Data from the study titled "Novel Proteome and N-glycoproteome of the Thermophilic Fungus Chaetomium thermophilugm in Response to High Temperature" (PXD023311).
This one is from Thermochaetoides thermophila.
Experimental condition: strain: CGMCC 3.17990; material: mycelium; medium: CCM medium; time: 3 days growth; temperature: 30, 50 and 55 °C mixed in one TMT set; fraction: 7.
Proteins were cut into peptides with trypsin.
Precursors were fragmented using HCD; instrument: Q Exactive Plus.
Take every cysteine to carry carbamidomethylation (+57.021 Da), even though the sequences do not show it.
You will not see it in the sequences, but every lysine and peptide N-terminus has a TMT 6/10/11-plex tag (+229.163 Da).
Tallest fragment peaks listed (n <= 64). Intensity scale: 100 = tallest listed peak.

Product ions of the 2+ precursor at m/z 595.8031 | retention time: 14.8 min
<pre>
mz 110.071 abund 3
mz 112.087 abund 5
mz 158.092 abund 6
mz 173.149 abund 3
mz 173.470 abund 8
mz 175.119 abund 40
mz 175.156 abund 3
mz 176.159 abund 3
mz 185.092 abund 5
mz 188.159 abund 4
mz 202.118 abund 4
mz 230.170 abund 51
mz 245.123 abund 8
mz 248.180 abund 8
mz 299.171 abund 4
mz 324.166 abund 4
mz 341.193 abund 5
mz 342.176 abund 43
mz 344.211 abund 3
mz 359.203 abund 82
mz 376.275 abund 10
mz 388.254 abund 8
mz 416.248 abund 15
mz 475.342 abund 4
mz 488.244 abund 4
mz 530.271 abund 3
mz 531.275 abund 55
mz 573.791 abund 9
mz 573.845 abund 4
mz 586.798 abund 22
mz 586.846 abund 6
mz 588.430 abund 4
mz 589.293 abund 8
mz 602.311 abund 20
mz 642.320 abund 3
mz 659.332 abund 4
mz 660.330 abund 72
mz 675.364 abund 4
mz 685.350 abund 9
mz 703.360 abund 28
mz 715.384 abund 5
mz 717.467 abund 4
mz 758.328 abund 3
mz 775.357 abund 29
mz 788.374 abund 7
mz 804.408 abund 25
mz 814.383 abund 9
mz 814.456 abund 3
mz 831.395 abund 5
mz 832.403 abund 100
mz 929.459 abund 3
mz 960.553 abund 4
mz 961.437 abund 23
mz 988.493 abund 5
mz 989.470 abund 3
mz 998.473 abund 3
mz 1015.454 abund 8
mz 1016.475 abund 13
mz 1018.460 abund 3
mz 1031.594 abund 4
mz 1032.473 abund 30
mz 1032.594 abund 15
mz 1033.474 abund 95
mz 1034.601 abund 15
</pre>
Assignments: y1 at 175.12 | y3 at 359.20 | y4 at 488.24 | y5 at 589.29 | y6 at 660.33 | y7 at 775.36 | b1 at 416.25 | b2 at 531.28 | b3 at 602.31 | b4 at 703.36 | b5 at 832.40 | b6 at 929.46 | y1-17 at 158.09 | y2-17 at 245.12 | y3-18 at 341.19 | y3-17 at 342.18 | y6-18 at 642.32 | y7-17 at 758.33 | b4-18 at 685.35 | b7-18 at 998.47 | a1 at 388.25 | a4 at 675.36 | a5 at 804.41 | prec-18(2+) at 586.80 | int(PS) at 185.09 | imm(R-17) at 112.09 | tag ion at 230.17
Putative IDs:
1. WDATEPSR [secure, 99%]
PTMs: only the fixed ones; Theoretical neutral mass: 1189.5930 Da; Precursor error: -1.2 ppm; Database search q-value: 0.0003; Protein match: Beta-xylanase (CTHT_0050050, G0SBF1); Taxon: Chaetomium thermophilum; Precursor neutral mass: 1189.592 Da; Order taken from the database: none